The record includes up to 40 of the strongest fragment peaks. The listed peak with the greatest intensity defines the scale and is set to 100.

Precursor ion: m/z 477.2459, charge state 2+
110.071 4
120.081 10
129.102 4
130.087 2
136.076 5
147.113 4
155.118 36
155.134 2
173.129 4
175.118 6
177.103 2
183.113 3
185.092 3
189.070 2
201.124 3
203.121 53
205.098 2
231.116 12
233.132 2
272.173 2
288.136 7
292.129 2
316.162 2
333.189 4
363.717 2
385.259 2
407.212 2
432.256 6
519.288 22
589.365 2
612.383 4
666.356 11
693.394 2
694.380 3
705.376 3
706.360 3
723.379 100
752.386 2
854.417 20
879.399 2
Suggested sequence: VMGFSVTGR
Chance of being right: 99%
Not ruled out: -
Modified residues: none; Formula: C41H68N12O12S; Calculated monoisotopic mass: 952.4800 Da; Error: -2.9 ppm; Bonds covered: 7 of 8; Measured neutral mass: 952.477 Da; Residues whose order the peaks leave open: T7-G8
What each peak is:
mz,ion
175.118,y1
333.189,y3
432.256,y4
519.288,y5
666.356,y6
723.379,y7
854.417,y8
231.116,b2
288.136,b3
316.162,y3-NH3
203.121,a2
173.129,int. VT-CO
177.103,int. GF-CO
183.113,int. VT-H2O
189.070,int. MG
201.124,int. VT
205.098,int. GF
292.129,int. GFS
120.081,Imm-F

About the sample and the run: Source organism: Scophthalmus maximus. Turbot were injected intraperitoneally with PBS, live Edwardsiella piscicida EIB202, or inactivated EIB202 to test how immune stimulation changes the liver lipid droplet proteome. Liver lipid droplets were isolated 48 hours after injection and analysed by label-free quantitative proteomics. The protein sample was treated with trypsin for digestion. Fragment spectra were generated by HCD and measured on Q Exactive HF.